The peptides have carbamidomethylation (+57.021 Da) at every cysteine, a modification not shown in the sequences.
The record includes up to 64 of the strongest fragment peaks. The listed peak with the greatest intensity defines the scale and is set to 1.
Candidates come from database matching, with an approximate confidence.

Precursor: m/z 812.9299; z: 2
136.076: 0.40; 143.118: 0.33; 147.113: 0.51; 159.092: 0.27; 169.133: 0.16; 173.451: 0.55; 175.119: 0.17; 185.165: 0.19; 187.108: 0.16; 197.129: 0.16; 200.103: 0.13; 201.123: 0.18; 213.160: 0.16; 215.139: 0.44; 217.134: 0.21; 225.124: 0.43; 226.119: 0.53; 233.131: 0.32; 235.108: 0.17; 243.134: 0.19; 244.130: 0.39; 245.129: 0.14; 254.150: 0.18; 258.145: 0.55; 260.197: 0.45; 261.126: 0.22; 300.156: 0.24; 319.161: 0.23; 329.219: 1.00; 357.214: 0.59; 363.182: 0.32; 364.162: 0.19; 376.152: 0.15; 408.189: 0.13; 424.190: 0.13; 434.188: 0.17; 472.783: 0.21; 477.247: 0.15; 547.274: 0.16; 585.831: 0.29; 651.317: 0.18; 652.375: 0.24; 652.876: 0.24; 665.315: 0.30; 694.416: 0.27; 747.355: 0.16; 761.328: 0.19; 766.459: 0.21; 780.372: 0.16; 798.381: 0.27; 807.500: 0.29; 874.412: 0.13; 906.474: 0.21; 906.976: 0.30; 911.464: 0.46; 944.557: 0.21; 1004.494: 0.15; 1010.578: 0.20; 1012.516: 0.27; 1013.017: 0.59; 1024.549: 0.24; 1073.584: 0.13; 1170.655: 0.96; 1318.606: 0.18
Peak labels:
m/z 147.113: y1 +K
m/z 260.197: y2 +I
m/z 261.126: b2 +M(ox)I
m/z 424.190: b3 +Y
m/z 357.214: y3-H2O
m/z 197.129: b2-CH4SO
m/z 233.131: a2
m/z 136.076: immonium Y
Candidate: M(ox)IYKIEDVLEDIK
Estimated probability: 0.90
Next best: none close
PTMs: oxidation on M1 | Calculated mass: 1623.8430 Da | Matched intensity: 15% | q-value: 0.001 | From protein: Riboflavin biosynthesis protein RibBA (ribA, D5RAX5) | Position in protein: 1-13 | Observed mass: 1623.845 Da | Order not shown by the fragments: M1-I2, K4-D11
Probably co-isolated: VSGIVPEHLSSFLLK (2+, m/z 813.47): b2 187.108, b3 244.130, y6 694.416, y7 807.500, y8 944.557, y10 1170.655

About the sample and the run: This one is from Fusobacterium nucleatum subsp. nucleatum ATCC 23726. Recorded for this sample: strain: ATCC 23726; material: cells; genome: NZ_CP028109.1. Proteins were proteolysed with trypsin. The instrument was Orbitrap Fusion, and the fragmentation method was HCD.